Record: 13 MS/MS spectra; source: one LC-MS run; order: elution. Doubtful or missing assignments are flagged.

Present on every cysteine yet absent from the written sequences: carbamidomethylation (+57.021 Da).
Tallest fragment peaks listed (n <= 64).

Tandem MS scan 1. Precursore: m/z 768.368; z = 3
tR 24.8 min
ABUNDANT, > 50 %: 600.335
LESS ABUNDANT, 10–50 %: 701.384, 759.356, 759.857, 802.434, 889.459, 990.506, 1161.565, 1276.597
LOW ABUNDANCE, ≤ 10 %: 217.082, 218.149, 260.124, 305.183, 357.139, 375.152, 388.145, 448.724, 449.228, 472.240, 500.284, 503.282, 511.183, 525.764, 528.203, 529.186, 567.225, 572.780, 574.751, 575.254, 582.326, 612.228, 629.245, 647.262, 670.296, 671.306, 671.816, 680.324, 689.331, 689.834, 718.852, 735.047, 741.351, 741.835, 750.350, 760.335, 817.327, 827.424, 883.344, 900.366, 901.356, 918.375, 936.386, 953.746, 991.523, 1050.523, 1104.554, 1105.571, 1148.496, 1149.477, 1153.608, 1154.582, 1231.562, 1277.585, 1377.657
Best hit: [Acetyl]-AAAQEVRSATDGNTSTTPPTSAK
Estimated probability: 0.90
PTMs: acetylation on the N-terminus
Fragment ions:
m/z 218.149: y2
m/z 305.183: y3
m/z 503.282: y5
m/z 600.335: y6
m/z 701.384: y7
m/z 802.434: y8
m/z 889.459: y9
m/z 990.506: y10
m/z 1104.554: y11
m/z 1161.565: y12
m/z 1276.597: y13
m/z 1377.657: y14
m/z 689.331: y14^2
m/z 582.326: y6-H2O
m/z 572.780: y12-NH3^2
m/z 680.324: y14-H2O^2
m/z 759.356: y16-H2O^2
m/z 759.857: y16-NH3^2
m/z 217.082: internal TD
m/z 260.124: internal SAT
m/z 375.152: internal SATD
m/z 388.145: internal TDGN
m/z 689.834: y14^2 iso1

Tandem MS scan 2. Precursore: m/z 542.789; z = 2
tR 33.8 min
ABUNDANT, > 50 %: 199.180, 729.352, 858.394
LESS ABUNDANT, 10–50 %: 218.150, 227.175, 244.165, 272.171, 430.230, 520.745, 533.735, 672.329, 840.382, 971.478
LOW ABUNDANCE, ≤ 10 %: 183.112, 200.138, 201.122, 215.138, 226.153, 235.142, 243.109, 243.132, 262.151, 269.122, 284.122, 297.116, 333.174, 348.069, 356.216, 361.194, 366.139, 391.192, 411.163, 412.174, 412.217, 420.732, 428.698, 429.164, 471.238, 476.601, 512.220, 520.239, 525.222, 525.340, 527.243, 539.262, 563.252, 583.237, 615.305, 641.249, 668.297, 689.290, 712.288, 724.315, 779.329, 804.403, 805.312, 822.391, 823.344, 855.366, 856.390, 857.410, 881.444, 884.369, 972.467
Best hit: LLEGGANPDAK
Estimated probability: 0.99
PTMs: none
Fragment ions:
m/z 218.150: y2
m/z 333.174: y3
m/z 430.230: y4
m/z 615.305: y6
m/z 672.329: y7
m/z 729.352: y8
m/z 858.394: y9
m/z 971.478: y10
m/z 227.175: b2
m/z 356.216: b3
m/z 200.138: y2-H2O
m/z 201.122: y2-NH3
m/z 412.217: y4-H2O
m/z 527.243: y5-NH3
m/z 840.382: y9-H2O
m/z 199.180: a2
m/z 215.138: internal LE-CO
m/z 243.109: internal GAN
m/z 243.132: internal LE
m/z 284.122: internal PDA

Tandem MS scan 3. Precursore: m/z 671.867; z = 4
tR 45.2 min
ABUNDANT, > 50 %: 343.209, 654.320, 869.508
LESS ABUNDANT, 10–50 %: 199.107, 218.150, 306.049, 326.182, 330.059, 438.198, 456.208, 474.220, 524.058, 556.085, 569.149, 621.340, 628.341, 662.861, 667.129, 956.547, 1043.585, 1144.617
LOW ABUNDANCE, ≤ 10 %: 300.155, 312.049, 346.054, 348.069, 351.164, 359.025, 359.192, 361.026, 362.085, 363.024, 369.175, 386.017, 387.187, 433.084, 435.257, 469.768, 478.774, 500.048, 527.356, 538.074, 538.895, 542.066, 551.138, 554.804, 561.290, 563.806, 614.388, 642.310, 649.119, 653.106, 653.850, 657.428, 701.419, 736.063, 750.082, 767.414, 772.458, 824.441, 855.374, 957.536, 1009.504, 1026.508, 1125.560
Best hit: DPEQKPLHGVLKTPTSSPASSPLVAK
Estimated probability: 0.90
PTMs: none
Fragment ions:
m/z 218.150: y2
m/z 527.356: y5
m/z 614.388: y6
m/z 701.419: y7
m/z 772.458: y8
m/z 869.508: y9
m/z 435.257: y9^2
m/z 956.547: y10
m/z 478.774: y10^2
m/z 1144.617: y12
m/z 621.340: y13^2
m/z 469.768: y10-H2O^2
m/z 563.806: y12-H2O^2
m/z 300.155: internal TPT
m/z 387.187: internal TPTS

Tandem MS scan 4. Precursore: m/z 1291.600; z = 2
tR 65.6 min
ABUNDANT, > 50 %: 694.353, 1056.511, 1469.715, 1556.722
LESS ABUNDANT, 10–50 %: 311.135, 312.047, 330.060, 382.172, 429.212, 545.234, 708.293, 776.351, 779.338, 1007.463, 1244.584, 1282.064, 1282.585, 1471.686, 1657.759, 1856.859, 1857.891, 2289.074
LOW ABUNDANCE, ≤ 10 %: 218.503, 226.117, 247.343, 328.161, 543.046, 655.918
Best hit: QQAAYYAQTSPQGMPQHPPAPQGQ at M+1
Estimated probability: 0.75
Also possible: Q[Deamidated]QAAYYAQTSPQGMPQHPPAPQGQ, probability 0.15
Fragment ions for the first candidate:
m/z 429.212: y4
m/z 694.353: y7
m/z 1056.511: y10
m/z 1244.584: y12
m/z 1469.715: y14
m/z 1556.722: y15
m/z 1657.759: y16
m/z 1856.859: y18
m/z 328.161: b3
m/z 311.135: b3-NH3
m/z 382.172: b4-NH3
m/z 545.234: b5-NH3
m/z 708.293: b6-NH3
m/z 779.338: b7-NH3
m/z 1007.463: b9-H2O
m/z 1282.585: parent-NH3^2
m/z 226.117: internal PQ

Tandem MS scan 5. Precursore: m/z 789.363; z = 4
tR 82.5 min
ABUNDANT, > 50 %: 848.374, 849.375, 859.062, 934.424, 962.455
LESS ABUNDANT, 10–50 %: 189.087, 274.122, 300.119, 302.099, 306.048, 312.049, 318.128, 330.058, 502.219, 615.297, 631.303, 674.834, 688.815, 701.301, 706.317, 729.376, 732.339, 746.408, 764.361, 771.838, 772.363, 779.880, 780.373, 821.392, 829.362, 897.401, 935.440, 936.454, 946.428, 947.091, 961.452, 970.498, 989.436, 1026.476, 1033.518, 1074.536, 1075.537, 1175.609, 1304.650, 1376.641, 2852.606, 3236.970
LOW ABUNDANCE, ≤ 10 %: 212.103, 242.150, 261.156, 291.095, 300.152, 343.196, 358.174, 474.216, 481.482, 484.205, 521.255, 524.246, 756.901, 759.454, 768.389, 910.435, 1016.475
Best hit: STEFDPTTSHPVVVDMPEHNPGQMGGTMR
Estimated probability: 0.90
PTMs: none
Fragment ions:
m/z 521.255: y5
m/z 934.424: y9
m/z 706.317: y13^2
m/z 771.838: y14^2
m/z 829.362: y15^2
m/z 1026.476: y19^2
m/z 859.062: y24^3
m/z 897.401: y25^3
m/z 946.428: y26^3
m/z 989.436: y27^3
m/z 189.087: b2
m/z 318.128: b3
m/z 300.119: b3-H2O
m/z 300.152: internal PTT
m/z 524.246: internal PTTSH

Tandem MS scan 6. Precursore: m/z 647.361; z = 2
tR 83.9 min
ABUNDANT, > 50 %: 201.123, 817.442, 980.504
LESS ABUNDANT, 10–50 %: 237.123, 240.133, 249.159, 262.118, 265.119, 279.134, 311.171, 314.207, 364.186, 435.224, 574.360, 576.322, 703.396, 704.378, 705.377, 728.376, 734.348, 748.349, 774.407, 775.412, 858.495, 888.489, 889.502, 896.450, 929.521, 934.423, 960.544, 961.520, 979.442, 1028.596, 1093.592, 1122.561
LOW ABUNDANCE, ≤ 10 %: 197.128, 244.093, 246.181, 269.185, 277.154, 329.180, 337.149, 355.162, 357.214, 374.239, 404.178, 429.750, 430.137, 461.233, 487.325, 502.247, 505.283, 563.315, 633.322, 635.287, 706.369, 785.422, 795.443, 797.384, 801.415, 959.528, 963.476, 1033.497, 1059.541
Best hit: SLLYNESLQVK
Estimated probability: 0.99
PTMs: none
Fragment ions:
m/z 246.181: y2
m/z 374.239: y3
m/z 487.325: y4
m/z 574.360: y5
m/z 703.396: y6
m/z 817.442: y7
m/z 980.504: y8
m/z 1093.592: y9
m/z 201.123: b2
m/z 314.207: b3
m/z 357.214: y3-NH3
m/z 963.476: y8-NH3
m/z 244.093: internal NE
m/z 249.159: internal LY-CO
m/z 277.154: internal LY
m/z 311.171: internal SLQ-H2O
m/z 329.180: internal SLQ

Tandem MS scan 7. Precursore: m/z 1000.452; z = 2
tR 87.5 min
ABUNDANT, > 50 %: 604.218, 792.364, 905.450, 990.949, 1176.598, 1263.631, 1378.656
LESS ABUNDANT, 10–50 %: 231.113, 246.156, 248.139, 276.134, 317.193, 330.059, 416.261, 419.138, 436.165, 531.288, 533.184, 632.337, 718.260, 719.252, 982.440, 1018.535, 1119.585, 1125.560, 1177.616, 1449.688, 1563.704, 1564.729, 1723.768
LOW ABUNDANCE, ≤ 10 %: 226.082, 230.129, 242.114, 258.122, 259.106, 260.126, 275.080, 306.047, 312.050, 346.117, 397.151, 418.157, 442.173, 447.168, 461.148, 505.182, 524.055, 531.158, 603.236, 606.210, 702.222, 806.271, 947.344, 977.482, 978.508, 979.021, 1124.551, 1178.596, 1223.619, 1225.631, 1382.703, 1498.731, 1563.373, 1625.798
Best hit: QFCNADSGTLLCTDVAAR at M+1
Estimated probability: 0.90
PTMs: only the fixed ones
Fragment ions:
m/z 246.156: y2
m/z 317.193: y3
m/z 416.261: y4
m/z 531.288: y5
m/z 632.337: y6
m/z 792.364: y7
m/z 905.450: y8
m/z 1018.535: y9
m/z 1119.585: y10
m/z 1176.598: y11
m/z 1263.631: y12
m/z 1378.656: y13
m/z 1449.688: y14
m/z 1723.768: y16
m/z 276.134: b2
m/z 436.165: b3
m/z 258.122: b2-H2O
m/z 259.106: b2-NH3
m/z 418.157: b3-H2O
m/z 419.138: b3-NH3
m/z 533.184: b4-NH3
m/z 603.236: b5-H2O
m/z 604.218: b5-NH3
m/z 718.260: b6-H2O
m/z 719.252: b6-NH3
m/z 806.271: b7-NH3
m/z 248.139: a2
m/z 990.949: parent-H2O^2
m/z 275.080: internal CN
m/z 346.117: internal CNA

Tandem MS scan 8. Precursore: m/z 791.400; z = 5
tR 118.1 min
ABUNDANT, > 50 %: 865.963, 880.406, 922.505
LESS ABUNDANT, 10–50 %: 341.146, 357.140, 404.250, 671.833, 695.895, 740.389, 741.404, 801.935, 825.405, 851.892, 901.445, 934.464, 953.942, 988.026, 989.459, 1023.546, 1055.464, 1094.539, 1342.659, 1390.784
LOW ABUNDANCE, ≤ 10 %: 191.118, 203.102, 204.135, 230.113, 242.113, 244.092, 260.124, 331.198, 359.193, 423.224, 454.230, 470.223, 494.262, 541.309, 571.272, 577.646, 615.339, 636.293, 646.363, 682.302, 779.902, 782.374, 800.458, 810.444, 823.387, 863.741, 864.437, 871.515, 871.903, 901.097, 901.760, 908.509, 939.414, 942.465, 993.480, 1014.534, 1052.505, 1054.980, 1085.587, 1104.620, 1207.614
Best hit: TGKPPQYIAVHVVPDQLMAFGGSSEPCALCSLHSIGK at M+1
Estimated probability: 0.90
PTMs: only the fixed ones
Fragment ions:
m/z 204.135: y2
m/z 404.250: y4
m/z 541.309: y5
m/z 1014.534: y9
m/z 1342.659: y12
m/z 671.833: y12^2
m/z 823.387: y15^2
m/z 851.892: y16^2
m/z 880.406: y17^2
m/z 953.942: y18^2
m/z 636.293: y18^3
m/z 989.459: y19^2
m/z 1054.980: y20^2
m/z 646.363: b12^2
m/z 1390.784: b13
m/z 695.895: b13^2
m/z 801.935: b15^2
m/z 865.963: b16^2
m/z 577.646: b16^3
m/z 922.505: b17^2
m/z 615.339: b17^3
m/z 988.026: b18^2
m/z 1023.546: b19^2
m/z 244.092: internal DQ
m/z 341.146: internal PDQ
m/z 454.230: internal PDQL

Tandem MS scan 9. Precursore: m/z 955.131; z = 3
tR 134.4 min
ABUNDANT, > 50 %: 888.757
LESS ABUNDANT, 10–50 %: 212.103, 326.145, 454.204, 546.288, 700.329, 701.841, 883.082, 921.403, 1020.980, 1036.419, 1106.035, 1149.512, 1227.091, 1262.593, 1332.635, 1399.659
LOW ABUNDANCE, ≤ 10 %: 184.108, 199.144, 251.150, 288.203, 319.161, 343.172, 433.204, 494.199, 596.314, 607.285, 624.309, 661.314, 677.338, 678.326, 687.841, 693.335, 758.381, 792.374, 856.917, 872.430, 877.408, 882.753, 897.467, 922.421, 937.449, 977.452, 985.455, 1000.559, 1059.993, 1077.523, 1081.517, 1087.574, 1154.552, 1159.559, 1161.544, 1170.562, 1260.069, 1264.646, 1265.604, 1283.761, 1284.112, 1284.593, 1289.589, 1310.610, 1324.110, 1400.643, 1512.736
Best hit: VVPNNQGIAQEEALHLIDEMDLNGDK at M+1
Estimated probability: 0.40
Also possible: VVPN[Deamidated]NQGIAQEEALHLIDEMDLNGDK, probability 0.30; VVPNNQ[Deamidated]GIAQEEALHLIDEMDLNGDK, probability 0.15
Fragment ions for the first candidate:
m/z 319.161: y3
m/z 433.204: y4
m/z 546.288: y5
m/z 661.314: y6
m/z 921.403: y8
m/z 1036.419: y9
m/z 1149.512: y10
m/z 1262.593: y11
m/z 1399.659: y12
m/z 700.329: y12^2
m/z 1512.736: y13
m/z 856.917: y15^2
m/z 985.455: y17^2
m/z 1020.980: y18^2
m/z 1077.523: y19^2
m/z 1106.035: y20^2
m/z 1227.091: y22^2
m/z 1284.112: y23^2
m/z 1332.635: y24^2
m/z 888.757: y24^3
m/z 199.144: b2
m/z 1161.544: y21-NH3^2
m/z 1324.110: y24-NH3^2
m/z 184.108: internal PN-CO
m/z 212.103: internal PN
m/z 251.150: internal LH
m/z 326.145: internal PNN
m/z 454.204: internal PNNQ
m/z 624.309: internal PNNQGI

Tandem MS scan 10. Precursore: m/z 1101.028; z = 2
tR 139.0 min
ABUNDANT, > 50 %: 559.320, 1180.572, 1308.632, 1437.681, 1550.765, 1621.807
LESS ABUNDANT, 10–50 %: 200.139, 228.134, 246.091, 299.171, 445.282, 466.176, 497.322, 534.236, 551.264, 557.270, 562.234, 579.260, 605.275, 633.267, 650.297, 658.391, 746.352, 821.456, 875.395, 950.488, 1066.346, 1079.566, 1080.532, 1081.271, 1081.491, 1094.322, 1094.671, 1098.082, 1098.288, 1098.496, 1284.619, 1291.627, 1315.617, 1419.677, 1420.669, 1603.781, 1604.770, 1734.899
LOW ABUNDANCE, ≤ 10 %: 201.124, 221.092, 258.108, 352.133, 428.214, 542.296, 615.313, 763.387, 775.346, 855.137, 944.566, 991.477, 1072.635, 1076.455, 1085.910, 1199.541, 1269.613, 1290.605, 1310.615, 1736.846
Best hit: GYMNIALEQTEEYVNGQLK at M+1
Estimated probability: 0.90
PTMs: none
Fragment ions:
m/z 445.282: y4
m/z 559.320: y5
m/z 658.391: y6
m/z 821.456: y7
m/z 950.488: y8
m/z 1180.572: y10
m/z 1308.632: y11
m/z 1437.681: y12
m/z 1550.765: y13
m/z 1621.807: y14
m/z 1734.899: y15
m/z 221.092: b2
m/z 352.133: b3
m/z 466.176: b4
m/z 579.260: b5
m/z 650.297: b6
m/z 763.387: b7
m/z 542.296: y5-NH3
m/z 1291.627: y11-NH3
m/z 1419.677: y12-H2O
m/z 1420.669: y12-NH3
m/z 1603.781: y14-H2O
m/z 1604.770: y14-NH3
m/z 562.234: b5-NH3
m/z 633.267: b6-NH3
m/z 746.352: b7-NH3
m/z 875.395: b8-NH3
m/z 551.264: a5
m/z 200.139: internal NI-CO
m/z 228.134: internal NI
m/z 246.091: internal MN
m/z 258.108: internal EQ
m/z 299.171: internal NIA

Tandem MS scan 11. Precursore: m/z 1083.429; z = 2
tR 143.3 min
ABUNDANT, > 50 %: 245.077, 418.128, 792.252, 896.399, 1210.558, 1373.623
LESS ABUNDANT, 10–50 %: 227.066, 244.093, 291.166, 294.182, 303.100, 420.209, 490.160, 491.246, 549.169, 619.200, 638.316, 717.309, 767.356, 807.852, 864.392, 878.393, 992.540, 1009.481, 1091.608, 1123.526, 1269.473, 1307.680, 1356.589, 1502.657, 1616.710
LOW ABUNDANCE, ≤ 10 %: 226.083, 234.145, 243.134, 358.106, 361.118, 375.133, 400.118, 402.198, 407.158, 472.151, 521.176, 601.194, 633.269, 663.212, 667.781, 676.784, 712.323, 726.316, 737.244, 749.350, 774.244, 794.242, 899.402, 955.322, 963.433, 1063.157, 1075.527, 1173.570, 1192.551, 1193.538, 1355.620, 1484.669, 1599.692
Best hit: [Carbamyl]-MEDMNEYSNIEEFAEGSK
Estimated probability: 0.90
PTMs: carbamylation on the N-terminus
Fragment ions:
m/z 234.145: y2
m/z 291.166: y3
m/z 420.209: y4
m/z 491.246: y5
m/z 638.316: y6
m/z 767.356: y7
m/z 896.399: y8
m/z 1009.481: y9
m/z 1123.526: y10
m/z 1210.558: y11
m/z 1373.623: y12
m/z 1502.657: y13
m/z 1616.710: y14
m/z 402.198: y4-H2O
m/z 749.350: y7-H2O
m/z 878.393: y8-H2O
m/z 1192.551: y11-H2O
m/z 1193.538: y11-NH3
m/z 1355.620: y12-H2O
m/z 1356.589: y12-NH3
m/z 1599.692: y14-NH3
m/z 226.083: internal NE-H2O
m/z 227.066: internal ED-H2O
m/z 243.134: internal IE
m/z 244.093: internal NE
m/z 245.077: internal ED
m/z 361.118: internal DMN
m/z 375.133: internal MNE
m/z 407.158: internal NEY
m/z 490.160: internal EDMN

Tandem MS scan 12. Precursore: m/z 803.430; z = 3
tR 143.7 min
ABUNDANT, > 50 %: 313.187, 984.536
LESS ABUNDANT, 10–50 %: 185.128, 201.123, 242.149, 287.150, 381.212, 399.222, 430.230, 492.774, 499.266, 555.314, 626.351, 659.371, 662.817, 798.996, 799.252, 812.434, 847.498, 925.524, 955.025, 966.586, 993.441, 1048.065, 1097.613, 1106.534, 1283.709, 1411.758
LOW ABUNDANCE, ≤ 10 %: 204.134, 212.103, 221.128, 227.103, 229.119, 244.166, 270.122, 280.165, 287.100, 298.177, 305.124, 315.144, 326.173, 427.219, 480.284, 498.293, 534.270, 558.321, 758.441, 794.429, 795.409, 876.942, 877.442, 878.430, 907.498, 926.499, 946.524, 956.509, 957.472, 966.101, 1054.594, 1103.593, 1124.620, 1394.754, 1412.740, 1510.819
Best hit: ALQWPSLTVQWLPEVTKPEGK at M+1
Estimated probability: 0.90
PTMs: none
Fragment ions:
m/z 204.134: y2
m/z 430.230: y4
m/z 558.321: y5
m/z 659.371: y6
m/z 758.441: y7
m/z 984.536: y9
m/z 492.774: y9^2
m/z 1097.613: y10
m/z 1283.709: y11
m/z 1411.758: y12
m/z 1510.819: y13
m/z 955.025: y17^2
m/z 1048.065: y18^2
m/z 185.128: b2
m/z 313.187: b3
m/z 499.266: b4
m/z 1124.620: b10
m/z 201.123: internal SL
m/z 227.103: internal PE
m/z 229.119: internal EV
m/z 242.149: internal LQ
m/z 280.165: internal PSL-H2O
m/z 287.150: internal QW-CO
m/z 298.177: internal PSL
m/z 315.144: internal QW
m/z 326.173: internal PEV
m/z 399.222: internal PSLT
m/z 427.219: internal PEVT
m/z 498.293: internal PSLTV
m/z 555.314: internal PEVTK
m/z 626.351: internal PSLTVQ

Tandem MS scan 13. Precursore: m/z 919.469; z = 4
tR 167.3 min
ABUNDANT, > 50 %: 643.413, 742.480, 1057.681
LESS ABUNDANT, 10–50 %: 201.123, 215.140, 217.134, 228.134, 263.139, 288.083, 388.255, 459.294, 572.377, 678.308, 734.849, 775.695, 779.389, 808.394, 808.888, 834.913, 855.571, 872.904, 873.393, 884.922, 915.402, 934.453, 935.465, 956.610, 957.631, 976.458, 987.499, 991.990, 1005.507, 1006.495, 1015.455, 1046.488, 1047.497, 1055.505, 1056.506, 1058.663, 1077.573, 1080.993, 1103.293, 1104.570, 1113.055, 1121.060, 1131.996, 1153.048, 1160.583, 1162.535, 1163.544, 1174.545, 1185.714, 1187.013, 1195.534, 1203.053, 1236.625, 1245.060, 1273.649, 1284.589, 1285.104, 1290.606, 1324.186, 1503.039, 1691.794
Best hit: GMKPHDIFEANDLFENGNMTQVQTTLVALAGLAK at M+1
Estimated probability: 0.90
PTMs: none
Fragment ions:
m/z 388.255: y4
m/z 459.294: y5
m/z 572.377: y6
m/z 643.413: y7
m/z 742.480: y8
m/z 855.571: y9
m/z 956.610: y10
m/z 1057.681: y11
m/z 1185.714: y12
m/z 779.389: b7
m/z 1055.505: b9
m/z 678.308: b12^2
m/z 734.849: b13^2
m/z 808.394: b14^2
m/z 872.904: b15^2
m/z 1015.455: b18^2
m/z 1080.993: b19^2
m/z 1195.534: b21^2
m/z 1245.060: b22^2
m/z 201.123: y2-NH3
m/z 1187.013: b21-NH3^2
m/z 215.140: internal TL
m/z 228.134: internal QV
m/z 808.888: b14^2 iso1
m/z 1056.506: b9 iso1

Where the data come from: Material from Homo sapiens was analysed. The sample: material: cell lysate tryptic digest; method: 1D RP UHPLC-MS/MS, 180 min gradient. How were the ions fragmented? By HCD.